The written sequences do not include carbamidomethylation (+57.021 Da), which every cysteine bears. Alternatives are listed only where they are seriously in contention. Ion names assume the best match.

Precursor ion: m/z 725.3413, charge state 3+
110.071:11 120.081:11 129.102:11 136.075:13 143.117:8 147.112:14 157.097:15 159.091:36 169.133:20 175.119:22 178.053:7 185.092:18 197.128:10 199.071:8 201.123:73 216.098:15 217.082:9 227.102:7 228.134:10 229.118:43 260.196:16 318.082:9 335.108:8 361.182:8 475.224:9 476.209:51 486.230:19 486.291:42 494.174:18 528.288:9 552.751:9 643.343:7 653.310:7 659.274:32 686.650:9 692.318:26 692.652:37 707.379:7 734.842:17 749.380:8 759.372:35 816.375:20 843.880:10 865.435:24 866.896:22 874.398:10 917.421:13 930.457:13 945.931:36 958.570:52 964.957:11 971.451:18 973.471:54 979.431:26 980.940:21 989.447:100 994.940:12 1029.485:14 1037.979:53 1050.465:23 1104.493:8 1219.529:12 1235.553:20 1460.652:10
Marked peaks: no ion series assigned
Proposed peptide: unidentified
Observed mass: 2173.002 Da

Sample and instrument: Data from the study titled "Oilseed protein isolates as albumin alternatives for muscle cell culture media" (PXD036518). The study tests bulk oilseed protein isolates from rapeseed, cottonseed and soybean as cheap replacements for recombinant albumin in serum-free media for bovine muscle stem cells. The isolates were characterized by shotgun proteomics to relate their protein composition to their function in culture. Conditions of this sample: organism: Glycine max; material: soybean protein isolate; extract: alkaline extraction, acid precipitation, soluble at pH 7.2, ultrafiltration 3 kDa. The protein sample was treated with trypsin for digestion. Mass spectrometer Orbitrap Exploris 480, fragmentation HCD.